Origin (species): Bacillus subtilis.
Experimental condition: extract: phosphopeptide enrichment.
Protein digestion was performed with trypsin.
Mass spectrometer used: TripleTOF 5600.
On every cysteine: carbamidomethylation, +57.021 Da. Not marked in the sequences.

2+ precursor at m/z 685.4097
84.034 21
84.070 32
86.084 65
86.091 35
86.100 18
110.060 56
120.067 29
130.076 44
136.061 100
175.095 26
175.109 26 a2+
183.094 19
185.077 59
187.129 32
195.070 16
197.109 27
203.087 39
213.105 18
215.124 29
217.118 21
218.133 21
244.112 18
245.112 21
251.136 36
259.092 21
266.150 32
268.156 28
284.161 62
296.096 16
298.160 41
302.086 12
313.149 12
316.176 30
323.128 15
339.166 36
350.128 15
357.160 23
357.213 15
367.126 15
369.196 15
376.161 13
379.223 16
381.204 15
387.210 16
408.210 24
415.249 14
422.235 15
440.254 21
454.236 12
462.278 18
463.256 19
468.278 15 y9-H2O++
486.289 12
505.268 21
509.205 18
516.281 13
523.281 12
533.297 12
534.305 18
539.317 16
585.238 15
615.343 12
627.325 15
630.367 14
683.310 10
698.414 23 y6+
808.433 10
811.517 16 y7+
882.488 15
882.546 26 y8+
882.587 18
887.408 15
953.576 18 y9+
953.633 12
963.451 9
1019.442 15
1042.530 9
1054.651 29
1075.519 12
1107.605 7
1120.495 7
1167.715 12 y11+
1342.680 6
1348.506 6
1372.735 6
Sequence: TTLTAAITTVLHK (confidence 90%)
Formula: C61H108N16O19 | Theoretical neutral mass: 1368.7977 Da | Share of listed intensity explained: 7% | Organism: Bacillus subtilis